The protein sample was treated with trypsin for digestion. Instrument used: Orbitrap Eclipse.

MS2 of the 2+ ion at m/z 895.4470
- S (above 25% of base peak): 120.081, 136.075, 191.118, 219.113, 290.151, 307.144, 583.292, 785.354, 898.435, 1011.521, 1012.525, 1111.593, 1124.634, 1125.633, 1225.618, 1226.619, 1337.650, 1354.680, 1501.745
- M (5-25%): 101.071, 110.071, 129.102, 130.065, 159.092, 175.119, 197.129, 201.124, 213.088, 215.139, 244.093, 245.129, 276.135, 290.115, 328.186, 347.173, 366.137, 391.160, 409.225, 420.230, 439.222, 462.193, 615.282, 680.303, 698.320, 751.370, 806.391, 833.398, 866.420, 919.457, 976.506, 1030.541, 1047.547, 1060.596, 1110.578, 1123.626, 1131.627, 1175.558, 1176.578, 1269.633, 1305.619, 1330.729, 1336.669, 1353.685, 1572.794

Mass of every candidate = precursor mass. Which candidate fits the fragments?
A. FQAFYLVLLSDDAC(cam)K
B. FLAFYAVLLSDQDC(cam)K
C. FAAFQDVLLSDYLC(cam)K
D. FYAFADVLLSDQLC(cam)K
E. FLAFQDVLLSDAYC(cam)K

Choice C (FAAFQDVLLSDYLC(cam)K). Matched b and y ions by option: 3 for A, 2 for B, 12 for C, 3 for D and 1 for E.

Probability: 99%
Fragment annotation: [(307.144, "y2 +C(cam)K"), (420.230, "y3 +L"), (583.292, "y4 +Y"), (698.320, "y5 +D"), (785.354, "y6 +S"), (898.435, "y7 +L"), (1011.521, "y8 +L"), (1225.618, "y10 +DV"), (1353.685, "y11 +Q"), (219.113, "b2 +FA"), (290.151, "b3 +A"), (680.303, "b6 +FQD"), (129.102, "y1-H2O"), (290.115, "y2-NH3"), (191.118, "a2"), (201.124, "internal LS"), (244.093, "internal QD"), (276.135, "internal FQ"), (328.186, "internal DVL"), (347.173, "internal AFQ"), (391.160, "internal FQD"), (101.071, "immonium Q"), (120.081, "immonium F"), (136.075, "immonium Y"), (1012.525, "y8+i")]